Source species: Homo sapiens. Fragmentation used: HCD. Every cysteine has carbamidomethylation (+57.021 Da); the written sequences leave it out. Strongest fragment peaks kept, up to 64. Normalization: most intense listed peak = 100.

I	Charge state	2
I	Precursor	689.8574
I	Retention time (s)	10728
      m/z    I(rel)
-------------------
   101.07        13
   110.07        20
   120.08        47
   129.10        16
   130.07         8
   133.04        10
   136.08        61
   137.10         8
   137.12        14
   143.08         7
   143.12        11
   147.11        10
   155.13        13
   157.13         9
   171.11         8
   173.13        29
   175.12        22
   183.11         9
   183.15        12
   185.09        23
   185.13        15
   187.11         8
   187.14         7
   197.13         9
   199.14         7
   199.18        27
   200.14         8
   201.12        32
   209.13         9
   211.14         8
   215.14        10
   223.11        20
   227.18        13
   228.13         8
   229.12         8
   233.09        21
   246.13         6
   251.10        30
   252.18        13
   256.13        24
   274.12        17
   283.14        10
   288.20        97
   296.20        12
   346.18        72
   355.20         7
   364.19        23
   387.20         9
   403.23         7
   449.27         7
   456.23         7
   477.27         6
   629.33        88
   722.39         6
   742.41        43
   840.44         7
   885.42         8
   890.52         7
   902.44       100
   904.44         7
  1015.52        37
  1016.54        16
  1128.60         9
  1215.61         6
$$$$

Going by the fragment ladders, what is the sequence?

Taking the precursor at m/z 689.8574 with its charge of 2+, we get a neutral mass of 1377.700 Da.

y ions read from the C-terminal end; the starting point is water plus a proton (19.018):
y1 175.12: +156.10 = R
y2 288.20: +113.08 = L/I
y3 403.23: +115.03 = D
y5 629.33: +226.10 = tentatively E + P, order unknown
y6 742.41: +113.08 = L/I
y7 902.44: +160.03 = C(+57.02)
y8 1015.52: +113.08 = L/I
y9 1128.60: +113.08 = L/I
Last y ion to whole peptide (MH+): 250.11 = tentatively S + Y, order unknown

Reading the b ions from the N-terminus, with a proton (1.007) as the start:
b2 251.10: +250.09 = tentatively S + Y, order unknown
b3 364.19: +113.09 = L/I
b4 477.27: +113.08 = L/I

Partial sequence: {250.09}LLCL{226.10}DLR. L stands for leucine or isoleucine, which have the same mass.

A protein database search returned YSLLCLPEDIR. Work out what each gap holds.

250.09: YS, 250.095 by calculation
226.10: PE, 226.095 by calculation
Whole peptide: calculated 1377.696 Da, measured 1377.700.

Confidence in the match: high
Fragment assignments:
- 175.12: y1+
- 288.20: y2+
- 403.23: y3+
- 629.33: y5+
- 742.41: y6+
- 902.44: y7+
- 1015.52: y8+
- 1128.60: y9+
- 251.10: b2+
- 364.19: b3+
- 477.27: b4+
- 885.42: y7-NH3+
- 233.09: b2-H2O+
- 346.18: b3-H2O+
- 223.11: a2+
- 449.27: a4+
- 173.13: int SL-CO
- 183.11: int SL-H2O
- 183.15: int LP-CO
- 199.18: int LL-CO
- 201.12: int SL
- 211.14: int LP
- 227.18: int LL
- 229.12: int DI
- 246.13: int LC-CO
- 274.12: int LC
- 387.20: int LLC
- 133.04: immonium C(cam)
- 136.08: immonium Y